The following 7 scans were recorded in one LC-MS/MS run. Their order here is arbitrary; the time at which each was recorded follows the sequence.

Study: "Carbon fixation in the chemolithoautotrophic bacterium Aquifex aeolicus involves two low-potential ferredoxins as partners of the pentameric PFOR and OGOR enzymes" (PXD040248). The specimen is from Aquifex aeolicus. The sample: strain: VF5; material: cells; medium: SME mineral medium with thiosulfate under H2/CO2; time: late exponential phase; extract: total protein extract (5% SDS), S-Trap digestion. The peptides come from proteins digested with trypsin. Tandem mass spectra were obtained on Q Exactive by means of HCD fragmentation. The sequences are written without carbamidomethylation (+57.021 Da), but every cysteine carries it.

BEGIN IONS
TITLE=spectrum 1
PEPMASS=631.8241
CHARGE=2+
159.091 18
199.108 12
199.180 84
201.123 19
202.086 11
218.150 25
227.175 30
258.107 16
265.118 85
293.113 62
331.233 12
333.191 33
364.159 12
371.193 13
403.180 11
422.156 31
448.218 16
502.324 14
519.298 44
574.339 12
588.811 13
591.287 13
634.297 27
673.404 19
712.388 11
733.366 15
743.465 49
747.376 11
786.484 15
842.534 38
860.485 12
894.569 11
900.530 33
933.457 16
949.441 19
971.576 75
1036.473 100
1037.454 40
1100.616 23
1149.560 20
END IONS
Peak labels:
y(2)+ 333.191
y(3)+ 448.218
y(4)+ 634.297
y(5)+ 733.366
y(7)+ 949.441
y(8)+ 1036.473
y(9)+ 1149.560
b(2)+ 227.175
a(2)+ 199.180
internal SSEV 403.180
immonium W 159.091
Rank 1: ILSSEVWDWK
ID confidence: very strong, 99%
Another precursor seems to contribute: YEEVLQELIK (2+, m/z 632.35): b(2)+ 293.113, b(3)+ 422.156, y(4)+ 502.324, y(6)+ 743.465, y(7)+ 842.534, y(8)+ 971.576, y(9)+ 1100.616
RT: 125.0 min

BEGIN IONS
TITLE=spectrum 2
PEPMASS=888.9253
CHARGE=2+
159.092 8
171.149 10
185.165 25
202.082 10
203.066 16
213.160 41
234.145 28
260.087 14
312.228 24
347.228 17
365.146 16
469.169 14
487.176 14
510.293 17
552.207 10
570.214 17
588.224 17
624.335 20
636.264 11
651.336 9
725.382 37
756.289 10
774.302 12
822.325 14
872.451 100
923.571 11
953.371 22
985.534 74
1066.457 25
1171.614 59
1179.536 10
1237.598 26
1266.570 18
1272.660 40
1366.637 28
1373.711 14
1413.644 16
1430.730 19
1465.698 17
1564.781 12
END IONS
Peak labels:
y(2)+ 234.145
y(3)+ 347.228
y(4)+ 510.293
y(5)+ 624.335
y(6)+ 725.382
y(7)+ 872.451
y(8)+ 985.534
y(9)+ 1171.614
y(10)+ 1272.660
y(11)+ 1373.711
y(12)+ 1430.730
b(2)+ 203.066
b(3)+ 260.087
b(6)-H2O+ 487.176
b(7)-H2O+ 588.224
b(8)-H2O+ 774.302
immonium W 159.092
Rank 1: SDGSGTTWIFTNYLSK
ID confidence: very strong, 99%
Another precursor seems to contribute: NSYFSILMADGDEMGK (2+, m/z 889.39): b(2)+ 202.082, b(3)+ 365.146, y(6)+ 636.264, y(8)+ 822.325, y(9)+ 953.371, y(10)+ 1066.457, y(11)+ 1179.536, y(12)+ 1266.570, y(13)+ 1413.644
RT: 134.2 min

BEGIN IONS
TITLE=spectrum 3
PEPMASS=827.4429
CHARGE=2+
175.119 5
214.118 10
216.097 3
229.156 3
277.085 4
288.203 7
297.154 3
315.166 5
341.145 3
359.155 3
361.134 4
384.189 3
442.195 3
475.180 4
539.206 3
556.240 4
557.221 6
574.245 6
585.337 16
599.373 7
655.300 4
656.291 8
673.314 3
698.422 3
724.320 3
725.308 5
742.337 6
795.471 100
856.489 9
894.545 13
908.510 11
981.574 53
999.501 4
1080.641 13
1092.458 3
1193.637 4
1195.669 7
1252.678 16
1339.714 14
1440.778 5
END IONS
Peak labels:
y(1)+ 175.119
y(2)+ 288.203
y(5)+ 585.337
y(6)+ 698.422
y(7)+ 795.471
y(8)+ 894.545
y(9)+ 981.574
y(10)+ 1080.641
y(11)+ 1195.669
y(12)+ 1252.678
y(13)+ 1339.714
y(14)+ 1440.778
b(2)+ 214.118
b(3)+ 315.166
b(6)+ 574.245
b(7)+ 673.314
b(3)-H2O+ 297.154
b(4)-H2O+ 384.189
b(5)-NH3+ 442.195
b(6)-H2O+ 556.240
b(6)-NH3+ 557.221
b(7)-H2O+ 655.300
b(7)-NH3+ 656.291
b(8)-H2O+ 742.337
internal NT 216.097
internal SGDV 359.155
internal TSGD 361.134
Rank 1: VNTSGDVSVPLPAELR
ID confidence: very strong, 99%
RT: 113.8 min

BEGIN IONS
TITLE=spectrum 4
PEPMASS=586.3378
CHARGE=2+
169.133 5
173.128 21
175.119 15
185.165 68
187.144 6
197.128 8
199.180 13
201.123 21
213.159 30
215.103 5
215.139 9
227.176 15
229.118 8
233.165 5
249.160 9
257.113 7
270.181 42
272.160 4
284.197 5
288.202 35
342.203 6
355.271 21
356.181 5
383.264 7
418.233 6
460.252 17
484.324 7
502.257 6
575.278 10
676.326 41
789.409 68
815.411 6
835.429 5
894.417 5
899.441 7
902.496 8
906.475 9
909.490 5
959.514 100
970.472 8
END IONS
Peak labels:
y(1)+ 175.119
y(2)+ 288.202
y(4)+ 460.252
y(5)+ 575.278
y(6)+ 676.326
y(7)+ 789.409
y(8)+ 902.496
y(9)+ 959.514
b(2)+ 213.159
b(3)+ 270.181
b(4)+ 383.264
a(2)+ 185.165
a(4)+ 355.271
internal IT-CO 187.144
internal IT-H2O 197.128
internal II-CO 199.180
internal DL-CO 201.123
internal IT 215.139
internal II 227.176
internal DL 229.118
internal GII 284.197
Rank 1: LVGIITDGDLR
ID confidence: very strong, 99%
RT: 103.3 min

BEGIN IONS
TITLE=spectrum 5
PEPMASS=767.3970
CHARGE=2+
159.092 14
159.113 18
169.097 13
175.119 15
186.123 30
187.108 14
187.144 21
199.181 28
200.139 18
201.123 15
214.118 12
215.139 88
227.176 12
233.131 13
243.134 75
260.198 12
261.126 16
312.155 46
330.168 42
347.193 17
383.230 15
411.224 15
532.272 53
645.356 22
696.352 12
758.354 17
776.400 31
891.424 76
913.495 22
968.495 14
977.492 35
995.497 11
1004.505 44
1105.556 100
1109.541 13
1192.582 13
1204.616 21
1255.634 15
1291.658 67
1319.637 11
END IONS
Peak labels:
y(3)+ 347.193
y(5)+ 532.272
y(6)+ 645.356
y(7)+ 776.400
y(8)+ 891.424
y(9)+ 1004.505
y(10)+ 1105.556
y(11)+ 1204.616
y(12)+ 1291.658
b(2)+ 243.134
b(3)+ 330.168
b(3)-H2O+ 312.155
b(4)-H2O+ 411.224
a(2)+ 215.139
internal SV-CO 159.113
internal SV-H2O 169.097
internal SV 187.108
internal VT 201.123
Rank 1: LESVTLDMLGQAEK
ID confidence: very strong, 99%
RT: 127.9 min

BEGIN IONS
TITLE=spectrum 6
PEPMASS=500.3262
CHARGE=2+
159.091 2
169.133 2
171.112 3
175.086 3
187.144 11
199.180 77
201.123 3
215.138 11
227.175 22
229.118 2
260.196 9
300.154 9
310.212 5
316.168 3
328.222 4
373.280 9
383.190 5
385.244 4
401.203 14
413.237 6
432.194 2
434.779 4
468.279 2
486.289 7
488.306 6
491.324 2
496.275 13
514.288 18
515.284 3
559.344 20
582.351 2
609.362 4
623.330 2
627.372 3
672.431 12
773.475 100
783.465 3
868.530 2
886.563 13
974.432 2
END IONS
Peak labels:
y(2)+ 260.196
y(3)+ 373.280
y(4)+ 488.306
y(5)+ 559.344
y(6)+ 672.431
y(7)+ 773.475
y(8)+ 886.563
b(2)+ 227.175
b(3)+ 328.222
b(6)+ 627.372
y(8)-H2O++ 434.779
b(3)-H2O+ 310.212
b(6)-H2O+ 609.362
a(2)+ 199.180
prec-H2O++ 491.324
internal IT-CO 187.144
internal DL-CO 201.123
internal IT 215.138
internal DL 229.118
internal IAD 300.154
internal TIAD 401.203
internal IADL 413.237
Rank 1: IITIADLIK
ID confidence: very strong, 99%
RT: 132.4 min

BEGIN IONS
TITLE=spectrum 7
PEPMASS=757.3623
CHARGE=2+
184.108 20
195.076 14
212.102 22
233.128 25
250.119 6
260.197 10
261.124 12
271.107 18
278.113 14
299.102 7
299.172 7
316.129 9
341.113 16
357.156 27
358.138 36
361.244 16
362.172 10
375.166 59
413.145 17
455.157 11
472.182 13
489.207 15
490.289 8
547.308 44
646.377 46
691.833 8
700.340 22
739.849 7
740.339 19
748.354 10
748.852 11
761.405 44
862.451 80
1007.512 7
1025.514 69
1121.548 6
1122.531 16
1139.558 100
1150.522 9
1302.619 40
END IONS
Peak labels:
y(2)+ 260.197
y(3)+ 361.244
y(4)+ 490.289
y(5)+ 547.308
y(6)+ 646.377
y(7)+ 761.405
y(8)+ 862.451
y(9)+ 1025.514
y(10)+ 1139.558
y(11)+ 1302.619
y(12)++ 700.340
b(2)+ 212.102
b(3)+ 375.166
b(4)+ 489.207
y(9)-H2O+ 1007.512
y(10)-H2O+ 1121.548
y(10)-NH3+ 1122.531
y(12)-NH3++ 691.833
b(2)-NH3+ 195.076
b(3)-H2O+ 357.156
b(3)-NH3+ 358.138
b(4)-NH3+ 472.182
a(2)+ 184.108
prec-H2O++ 748.354
prec-NH3++ 748.852
internal PY-CO 233.128
internal YN-CO 250.119
internal PY 261.124
internal YN 278.113
Rank 1: NPYNYTDVGETLK
ID confidence: very strong, 99%
RT: 90.1 min